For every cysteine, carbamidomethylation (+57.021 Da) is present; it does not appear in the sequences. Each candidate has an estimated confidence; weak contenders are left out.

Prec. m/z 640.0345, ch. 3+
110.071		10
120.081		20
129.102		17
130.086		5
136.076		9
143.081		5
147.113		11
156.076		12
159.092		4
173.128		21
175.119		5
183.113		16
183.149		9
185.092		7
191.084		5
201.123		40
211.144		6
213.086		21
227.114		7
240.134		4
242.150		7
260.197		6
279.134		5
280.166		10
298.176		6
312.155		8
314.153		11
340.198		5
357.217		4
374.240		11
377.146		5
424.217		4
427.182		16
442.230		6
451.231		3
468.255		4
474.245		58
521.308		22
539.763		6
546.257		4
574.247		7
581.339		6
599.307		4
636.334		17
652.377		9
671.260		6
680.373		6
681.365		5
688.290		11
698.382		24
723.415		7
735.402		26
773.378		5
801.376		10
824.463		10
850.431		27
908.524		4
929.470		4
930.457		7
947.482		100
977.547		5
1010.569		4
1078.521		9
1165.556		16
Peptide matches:
1. KQPSGTVPLSVTAALQLAH, good, 90%
Modified residues: none
Molecular formula: C85H144N24O26
Monoisotopic mass: 1917.0684 Da
Precursor error: +6.9 ppm
Backbone bonds with an ion: 10 of 18
Source protein: Polyhomeotic-like protein 2 (Phc2, Q9QWH1)
Residues: 706-724
Organism: Mus musculus
Observed mass: 1917.082 Da
Peak assignments: 110.071: imm H, 120.081: b2-H2O++, 156.076: y1, 227.114: y2, 240.134: b2-NH3, 280.166: internal TVP-H2O, 298.176: internal TVP, 340.198: y3, 424.217: b4-NH3, 442.230: internal PSGTV, 451.231: y4-NH3, 468.255: y4, 581.339: y5, 652.377: y6, 680.373: b7-H2O, 698.382: b7, 723.415: y7, 824.463: y8, 908.524: b9, 977.547: b10-H2O, 1010.569: y10

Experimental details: organism=Mus musculus. The protease here was trypsin. Peptides were fragmented with HCD and the spectra were recorded on Orbitrap Exploris 480.